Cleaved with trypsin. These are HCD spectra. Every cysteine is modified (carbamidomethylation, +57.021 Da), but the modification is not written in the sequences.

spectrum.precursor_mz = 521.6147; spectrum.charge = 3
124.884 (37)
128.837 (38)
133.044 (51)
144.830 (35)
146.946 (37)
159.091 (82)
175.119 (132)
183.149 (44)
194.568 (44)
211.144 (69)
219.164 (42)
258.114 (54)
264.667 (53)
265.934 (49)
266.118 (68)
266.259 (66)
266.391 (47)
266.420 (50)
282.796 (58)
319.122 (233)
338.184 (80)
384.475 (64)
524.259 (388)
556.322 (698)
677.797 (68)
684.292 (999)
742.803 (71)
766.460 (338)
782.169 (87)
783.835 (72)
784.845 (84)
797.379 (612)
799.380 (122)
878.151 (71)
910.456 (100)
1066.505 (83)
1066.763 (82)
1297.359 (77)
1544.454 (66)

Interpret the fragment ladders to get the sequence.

Charge 3+ and m/z 521.6147 put the neutral mass of the precursor at 1561.822 Da.

y ladder, read from the C-terminal end, beginning with water plus a proton (19.018):
y1 175.119: +156.101 = R
y2 338.184: +163.065 = Y
y3 524.259: +186.075 = W
y4 684.292: +160.033 = C(+57.02)
y5 797.379: +113.087 = L/I
y6 910.456: +113.077 = L/I
Remaining mass between the last y ion and MH+: 652.37 = residues left unassigned

b ions: N-terminus first, starting mass one proton (1.007):
b ion 556.322: +555.315 = residues left unassigned
b ion 766.460: +210.138 = perhaps L/I + P (order unknown)

Between the cleavages of b 556.322 and y 910.456, by the precursor mass: 97.06 = P

The steps fix [555.315]PLLCWYR, where a mass stands for residues that they leave open. Leu and Ile weigh the same, so both are written L.

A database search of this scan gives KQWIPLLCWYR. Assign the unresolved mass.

KQWI weighs 555.317, for the gap of 555.315.
Calculated mass 1561.823 Da; observed 1561.822 Da.

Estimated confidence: high
Assigned peaks: 175.119 [y1], 338.184 [y2], 524.259 [y3], 684.292 [y4], 797.379 [y5], 910.456 [y6], 556.322 [b4], 766.460 [b6], 183.149 [internal IP-CO], 211.144 [internal IP], 133.044 [imm(C(cam))], 159.091 [imm(W)]